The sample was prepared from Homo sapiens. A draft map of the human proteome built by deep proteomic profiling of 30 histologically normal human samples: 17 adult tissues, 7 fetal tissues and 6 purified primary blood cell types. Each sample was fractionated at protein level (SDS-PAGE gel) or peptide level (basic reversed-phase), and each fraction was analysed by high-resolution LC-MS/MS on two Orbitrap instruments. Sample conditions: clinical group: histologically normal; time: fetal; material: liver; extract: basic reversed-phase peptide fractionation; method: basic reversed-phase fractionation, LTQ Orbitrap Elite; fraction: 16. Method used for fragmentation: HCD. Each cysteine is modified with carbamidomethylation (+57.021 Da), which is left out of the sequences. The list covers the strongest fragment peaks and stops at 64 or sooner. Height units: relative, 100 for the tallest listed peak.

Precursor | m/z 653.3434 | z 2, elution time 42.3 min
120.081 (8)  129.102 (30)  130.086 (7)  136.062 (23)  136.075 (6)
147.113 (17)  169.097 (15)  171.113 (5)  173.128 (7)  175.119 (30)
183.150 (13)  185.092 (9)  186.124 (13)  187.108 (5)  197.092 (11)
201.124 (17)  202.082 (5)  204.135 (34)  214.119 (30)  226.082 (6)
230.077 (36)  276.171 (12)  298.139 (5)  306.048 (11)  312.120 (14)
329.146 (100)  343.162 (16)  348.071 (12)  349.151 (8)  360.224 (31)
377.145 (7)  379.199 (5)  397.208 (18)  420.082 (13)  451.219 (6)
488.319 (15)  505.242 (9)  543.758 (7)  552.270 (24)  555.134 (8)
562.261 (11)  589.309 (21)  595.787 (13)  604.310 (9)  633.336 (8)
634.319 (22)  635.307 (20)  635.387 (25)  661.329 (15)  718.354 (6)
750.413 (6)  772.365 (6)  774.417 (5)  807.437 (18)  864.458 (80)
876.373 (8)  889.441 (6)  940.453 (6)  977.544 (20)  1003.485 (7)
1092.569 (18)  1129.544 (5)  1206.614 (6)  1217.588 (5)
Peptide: VNDLGGDFKGVGK
Conf.: 99%
Chemical formula: C57H92N16O19
Monoisotopic mass: 1304.6725 Da
Error: -0.2 ppm
Protein match: Peroxisomal multifunctional enzyme type 2 (HSD17B4, P51659)
Position in protein: 38-50
Protein's organism: Homo sapiens
Observed mass: 1304.672 Da
Order not fixed by the main ion series: none
Peak identities: 147.113 y1 +K, 204.135 y2 +G, 360.224 y4 +GV, 488.319 y5 +K, 635.387 y6 +F, 750.413 y7 +D, 807.437 y8 +G, 864.458 y9 +G, 977.544 y10 +L, 1092.569 y11 +D, 1206.614 y12 +N, 214.119 b2 +VN, 329.146 b3 +D, 1003.485 b10, 129.102 y1-H2O, 130.086 y1-NH3, 187.108 y2-NH3, 197.092 b2-NH3, 312.120 b3-NH3, 186.124 a2, 171.113 LG internal, 202.082 ND-CO internal, 230.077 ND internal, 276.171 FK internal, 343.162 NDL internal, 377.145 GGDF internal, 120.081 immonium F